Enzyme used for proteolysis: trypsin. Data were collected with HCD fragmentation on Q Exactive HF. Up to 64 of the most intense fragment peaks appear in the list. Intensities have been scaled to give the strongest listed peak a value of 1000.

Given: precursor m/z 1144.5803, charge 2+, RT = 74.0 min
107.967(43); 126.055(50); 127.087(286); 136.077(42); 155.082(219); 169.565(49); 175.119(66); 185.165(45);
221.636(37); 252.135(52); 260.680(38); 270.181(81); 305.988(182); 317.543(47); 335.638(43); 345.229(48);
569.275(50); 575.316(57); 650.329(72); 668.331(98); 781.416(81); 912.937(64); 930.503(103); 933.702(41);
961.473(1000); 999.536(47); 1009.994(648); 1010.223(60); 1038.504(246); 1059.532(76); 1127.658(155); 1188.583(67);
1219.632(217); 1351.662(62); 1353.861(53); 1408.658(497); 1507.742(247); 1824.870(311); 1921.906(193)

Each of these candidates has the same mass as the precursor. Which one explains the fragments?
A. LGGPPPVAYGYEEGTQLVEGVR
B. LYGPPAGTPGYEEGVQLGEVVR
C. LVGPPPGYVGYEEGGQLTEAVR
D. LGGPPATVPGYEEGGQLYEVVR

LVGPPPGYVGYEEGGQLTEAVR, candidate C. Number of matched b and y ions: 2 for A, 1 for B, 17 for C and 2 for D.

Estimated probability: 0.99
Explained peaks: 127.087 = int. GP-CO; 136.077 = Imm-Y; 155.082 = int. GP; 175.119 = y1; 185.165 = a2; 252.135 = int. GPP; 270.181 = b3; 345.229 = y3; 575.316 = y5; 781.416 = b8; 912.937 = y17²⁺; 930.503 = y9; 961.473 = y18²⁺; 1009.994 = y19²⁺; 1038.504 = y20²⁺; 1059.532 = y10; 1188.583 = y11; 1351.662 = y12; 1408.658 = y13; 1507.742 = y14; 1824.870 = y17; 1921.906 = y18